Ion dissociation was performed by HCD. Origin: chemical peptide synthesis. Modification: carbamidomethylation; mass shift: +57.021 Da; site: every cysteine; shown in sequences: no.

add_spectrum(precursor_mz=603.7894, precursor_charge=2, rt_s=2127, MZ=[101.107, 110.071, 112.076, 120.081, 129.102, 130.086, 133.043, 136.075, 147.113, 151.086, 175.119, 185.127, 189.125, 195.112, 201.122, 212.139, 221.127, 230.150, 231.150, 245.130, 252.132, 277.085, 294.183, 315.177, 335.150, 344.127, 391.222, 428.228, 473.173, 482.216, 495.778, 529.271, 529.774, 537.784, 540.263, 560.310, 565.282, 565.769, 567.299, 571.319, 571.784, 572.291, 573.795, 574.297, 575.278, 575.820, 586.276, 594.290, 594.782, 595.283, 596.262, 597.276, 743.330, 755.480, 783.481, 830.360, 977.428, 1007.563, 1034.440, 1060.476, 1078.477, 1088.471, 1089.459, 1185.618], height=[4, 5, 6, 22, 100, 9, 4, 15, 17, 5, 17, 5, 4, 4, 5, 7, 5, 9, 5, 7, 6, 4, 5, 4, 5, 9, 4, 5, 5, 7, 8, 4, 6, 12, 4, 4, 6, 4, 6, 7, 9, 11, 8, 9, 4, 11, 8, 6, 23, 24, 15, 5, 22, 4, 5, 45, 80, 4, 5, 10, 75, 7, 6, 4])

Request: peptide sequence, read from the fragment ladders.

The neutral mass is 1205.564 Da for the 2+ precursor at m/z 603.7894.

Series: y; read from: C-terminus; start: water plus a proton (19.018):
y1 175.119: +156.101 = R
y2 335.150: +160.031 = C(+57.02)
y3 482.216: +147.066 = F
y4 596.262: +114.046 = N
y5 743.330: +147.068 = F
y6 830.360: +87.030 = S
y7 977.428: +147.068 = F
y8 1078.477: +101.049 = T
Remaining mass between the last y ion and MH+: 128.09 = K

The matched sequence, KTFSFNFCR, has a theoretical mass of 1205.565 Da.

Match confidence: 0.99
Annotation: 101.107 a1, 120.081 imm. F, 133.043 imm. C(cam), 175.119 y1, 212.139 b2-H2O, 230.150 b2, 335.150 y2, 482.216 y3, 594.290 b5-NH3, 594.782 precursor-H2O²⁺, 595.283 precursor-H2O²⁺ iso1, 596.262 y4, 743.330 y5, 830.360 y6, 977.428 y7, 1060.476 y8-H2O, 1078.477 y8